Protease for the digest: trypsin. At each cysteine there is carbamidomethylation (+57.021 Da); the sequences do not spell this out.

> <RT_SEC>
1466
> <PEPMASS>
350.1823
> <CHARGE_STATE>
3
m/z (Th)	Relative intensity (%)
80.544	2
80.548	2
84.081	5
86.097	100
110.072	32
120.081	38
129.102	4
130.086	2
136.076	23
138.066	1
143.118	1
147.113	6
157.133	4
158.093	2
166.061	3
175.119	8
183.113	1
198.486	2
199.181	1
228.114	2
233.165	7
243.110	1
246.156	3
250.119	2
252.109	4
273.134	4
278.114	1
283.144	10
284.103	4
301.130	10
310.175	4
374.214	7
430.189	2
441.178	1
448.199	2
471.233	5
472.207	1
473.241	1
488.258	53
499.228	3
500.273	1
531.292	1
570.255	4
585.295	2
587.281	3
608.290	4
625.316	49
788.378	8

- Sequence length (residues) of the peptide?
  A total of 8 residues.

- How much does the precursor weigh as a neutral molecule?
  Mass (neutral) 1047.525 Da, computed as (m/z − 1.00728) × 3.

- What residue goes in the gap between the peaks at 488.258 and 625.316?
  gap=137.058; residue=histidine (H); residue mass=137.059

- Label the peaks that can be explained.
  L/I immonium 86.10; y_4 488.26; y_5 625.32; F immonium 120.08; H immonium 110.07; Y immonium 136.08; YH internal 301.13; y_1 175.12; y_6 788.38; a_2 233.17; y_3 374.21; y_4-NH3 471.23; HN internal 252.11; y_5-NH3 608.29; YH-CO internal 273.13; y_2 246.16; FYH internal 448.20; y_1-NH3 158.09; NQ internal 243.11

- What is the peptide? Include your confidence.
  LFYHNQAR
Assignment confidence: 0.99
Competing matches: none found